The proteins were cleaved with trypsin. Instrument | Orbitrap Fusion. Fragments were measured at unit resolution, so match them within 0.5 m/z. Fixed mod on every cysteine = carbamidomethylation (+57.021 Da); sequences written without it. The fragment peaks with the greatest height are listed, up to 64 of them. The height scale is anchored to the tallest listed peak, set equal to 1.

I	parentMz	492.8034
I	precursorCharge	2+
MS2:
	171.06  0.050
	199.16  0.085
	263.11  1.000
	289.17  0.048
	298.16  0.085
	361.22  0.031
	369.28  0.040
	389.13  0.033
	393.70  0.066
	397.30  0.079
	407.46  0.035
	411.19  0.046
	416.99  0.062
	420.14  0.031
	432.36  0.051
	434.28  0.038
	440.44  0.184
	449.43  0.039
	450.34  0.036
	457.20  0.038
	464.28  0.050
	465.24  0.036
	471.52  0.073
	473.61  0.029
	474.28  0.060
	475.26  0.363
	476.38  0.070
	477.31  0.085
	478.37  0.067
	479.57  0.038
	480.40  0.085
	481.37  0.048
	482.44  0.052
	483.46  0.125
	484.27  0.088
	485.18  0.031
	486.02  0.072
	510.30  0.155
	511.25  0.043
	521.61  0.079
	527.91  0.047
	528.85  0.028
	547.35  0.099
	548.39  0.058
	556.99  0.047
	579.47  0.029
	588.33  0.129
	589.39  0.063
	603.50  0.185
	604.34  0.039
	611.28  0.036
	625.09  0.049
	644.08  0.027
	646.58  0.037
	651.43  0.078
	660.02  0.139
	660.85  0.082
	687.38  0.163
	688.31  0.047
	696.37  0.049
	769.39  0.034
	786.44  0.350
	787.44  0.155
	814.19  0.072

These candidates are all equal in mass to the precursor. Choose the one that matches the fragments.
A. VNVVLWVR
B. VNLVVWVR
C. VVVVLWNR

Option C: VVVVLWNR.

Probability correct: 99%
Annotation: 475.26 -> y(3) | 786.44 -> y(6) | 687.38 -> y(5) | 787.44 -> y(6) M+1 | 510.30 -> b(5) | 588.33 -> y(4) | 199.16 -> b(2) | 298.16 -> b(3) | 397.30 -> b(4) | 476.38 -> y(3) M+1 | 589.39 -> y(4) M+1 | 171.06 -> a(2) | 696.37 -> b(6) | 289.17 -> y(2) | 688.31 -> y(5) M+1 | 511.25 -> b(5) M+1 | 369.28 -> a(4) | 457.20 -> y(3)-H2O | 769.39 -> y(6)-NH3